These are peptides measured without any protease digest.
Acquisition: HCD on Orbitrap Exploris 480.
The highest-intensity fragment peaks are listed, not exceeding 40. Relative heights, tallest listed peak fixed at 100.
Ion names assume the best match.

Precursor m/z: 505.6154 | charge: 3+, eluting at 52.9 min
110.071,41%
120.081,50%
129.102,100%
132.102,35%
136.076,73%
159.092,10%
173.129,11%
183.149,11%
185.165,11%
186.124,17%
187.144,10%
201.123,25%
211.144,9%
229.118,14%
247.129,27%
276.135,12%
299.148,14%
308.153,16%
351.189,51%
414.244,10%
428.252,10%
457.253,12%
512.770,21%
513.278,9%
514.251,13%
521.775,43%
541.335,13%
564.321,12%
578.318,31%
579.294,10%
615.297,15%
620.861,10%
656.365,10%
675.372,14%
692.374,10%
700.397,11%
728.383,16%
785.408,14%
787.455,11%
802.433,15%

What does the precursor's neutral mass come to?
Evaluating 3 × (m/z − 1.00728) gives 1513.824 Da.

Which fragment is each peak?
132.102 (y(1)+ +L); 247.129 (y(2)+ +D); 787.455 (y(7)+); 351.189 (b(3)+ +RGH); 514.251 (b(4)+ +Y); 615.297 (b(5)+ +T); 308.153 (b(5)++); 728.383 (b(6)+ +I); 785.408 (b(7)+ +G); 457.253 (b(8)++ +K); 521.775 (b(9)++ +E); 578.318 (b(10)++ +I); 692.374 (b(12)++ +ID); 229.118 (y(2)-H2O+); 299.148 (b(5)-H2O++); 512.770 (b(9)-H2O++); 186.124 (int GK); 428.252 (int IGKE); 110.071 (imm(H)); 136.076 (imm(Y))

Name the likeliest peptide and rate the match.
1) RGHYTIGKEIIDL, firm

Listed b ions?
b3, b4, b5, b6, b7, b8, b9, b10 and b12.

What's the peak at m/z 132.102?
You are looking at y(1)+ at m/z 132.102, which corresponds to the last residue (L), charge 1+.

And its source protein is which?
Tubulin alpha-1A chain (TUBA1A, Q71U36, Homo sapiens), residues 105 to 117 (other genes whose proteins hold it: 2).